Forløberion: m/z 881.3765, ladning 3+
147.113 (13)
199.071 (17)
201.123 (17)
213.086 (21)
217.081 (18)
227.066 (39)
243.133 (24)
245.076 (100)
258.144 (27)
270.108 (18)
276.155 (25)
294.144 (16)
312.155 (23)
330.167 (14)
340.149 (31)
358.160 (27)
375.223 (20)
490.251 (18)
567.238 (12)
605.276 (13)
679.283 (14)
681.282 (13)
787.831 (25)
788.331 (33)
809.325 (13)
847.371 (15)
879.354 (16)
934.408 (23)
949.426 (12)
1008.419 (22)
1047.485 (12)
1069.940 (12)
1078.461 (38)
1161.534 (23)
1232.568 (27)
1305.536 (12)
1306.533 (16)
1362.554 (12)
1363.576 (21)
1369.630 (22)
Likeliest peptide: EDLESGDGNNNQHANLSNQDDVEK, probability 0.99
Monoisotopic mass: 2641.1124 Da; Backbone bonds with an ion: 14 of 23; Taxon: Homo sapiens; Precursor neutral mass: 2641.108 Da; Residues the ladder does not order: E1-D2, S5-Q12, N18-Q19
Annotation:
- 245.076: b2
- 227.066: b2-H2O
- 1078.461: y20++
- 340.149: b3-H2O
- 1232.568: y11
- 258.144: y2-H2O
- 358.160: b3
- 276.155: y2
- 243.133: int LE
- 1161.534: y10
- 934.408: y8
- 1369.630: y12
- 375.223: y3
- 490.251: y4
- 217.081: a2
- 201.123: int LS
- 847.371: y7
- 330.167: a3
- 147.113: y1
- 605.276: y5
- 1069.940: y20-NH3++
- 1047.485: y9

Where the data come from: In terms of species, the sample is from Homo sapiens. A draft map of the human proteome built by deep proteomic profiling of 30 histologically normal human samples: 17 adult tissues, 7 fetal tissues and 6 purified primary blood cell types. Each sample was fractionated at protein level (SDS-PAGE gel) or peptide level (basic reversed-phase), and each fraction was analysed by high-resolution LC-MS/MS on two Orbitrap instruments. Experimental condition: clinical group: histologically normal; time: adult; material: testis; extract: basic reversed-phase peptide fractionation; method: basic reversed-phase fractionation, LTQ Orbitrap Elite; fraction: 08. The peptides result from digestion with trypsin. Precursor fragmentation: HCD.